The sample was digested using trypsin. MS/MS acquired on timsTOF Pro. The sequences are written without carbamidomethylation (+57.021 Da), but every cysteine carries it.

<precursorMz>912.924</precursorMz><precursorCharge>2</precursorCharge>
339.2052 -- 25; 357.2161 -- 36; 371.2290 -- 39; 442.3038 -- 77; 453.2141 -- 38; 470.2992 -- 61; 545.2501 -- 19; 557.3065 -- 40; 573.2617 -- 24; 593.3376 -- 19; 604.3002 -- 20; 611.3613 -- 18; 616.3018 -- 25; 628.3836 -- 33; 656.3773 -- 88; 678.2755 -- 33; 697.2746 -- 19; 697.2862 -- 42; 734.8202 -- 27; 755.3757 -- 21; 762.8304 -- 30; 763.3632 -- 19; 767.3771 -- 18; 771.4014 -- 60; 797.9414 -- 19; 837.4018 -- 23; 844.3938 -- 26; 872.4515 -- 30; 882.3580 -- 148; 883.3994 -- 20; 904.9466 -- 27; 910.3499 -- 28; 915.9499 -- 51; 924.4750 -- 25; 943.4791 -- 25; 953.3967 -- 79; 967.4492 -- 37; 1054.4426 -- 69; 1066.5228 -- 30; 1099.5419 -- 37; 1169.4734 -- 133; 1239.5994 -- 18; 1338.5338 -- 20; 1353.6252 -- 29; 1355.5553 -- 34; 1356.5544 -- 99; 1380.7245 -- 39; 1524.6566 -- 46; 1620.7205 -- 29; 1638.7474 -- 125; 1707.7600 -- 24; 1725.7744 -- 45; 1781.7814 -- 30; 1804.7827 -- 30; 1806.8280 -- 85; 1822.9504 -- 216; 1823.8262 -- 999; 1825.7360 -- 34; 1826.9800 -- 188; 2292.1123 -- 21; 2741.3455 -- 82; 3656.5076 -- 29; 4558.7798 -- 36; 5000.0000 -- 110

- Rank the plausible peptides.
  1. VSLGLWDTAGQEDYDR [99%]

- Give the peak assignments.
  453.2141 -> y3 | 697.2746 -> y5 | 882.3580 -> y7 | 953.3967 -> y8 | 1054.4426 -> y9 | 1169.4734 -> y10 | 1355.5553 -> y11 | 678.2755 -> y11^2 | 734.8202 -> y12^2 | 1638.7474 -> y14 | 1725.7744 -> y15 | 357.2161 -> b4 | 470.2992 -> b5 | 656.3773 -> b6 | 771.4014 -> b7 | 872.4515 -> b8 | 943.4791 -> b9 | 1338.5338 -> y11-NH3 | 1620.7205 -> y14-H2O | 1707.7600 -> y15-H2O | 339.2052 -> b4-H2O | 1239.5994 -> b12-H2O | 442.3038 -> a5 | 628.3836 -> a6 | 371.2290 -> int. SLGL

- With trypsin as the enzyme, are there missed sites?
  No.

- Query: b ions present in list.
  b4, b5, b6, b7, b8 and b9.

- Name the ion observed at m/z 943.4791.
  The annotation at m/z 943.4791 is b9, which stands for the first 9 residues (VSLGLWDTA), charge 1+.

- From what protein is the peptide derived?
  Uncharacterized protein (EDS130_LOCUS14739, A0A814GLF4, Adineta ricciae), residues 84 to 99; number of other genes with the same peptide: 9.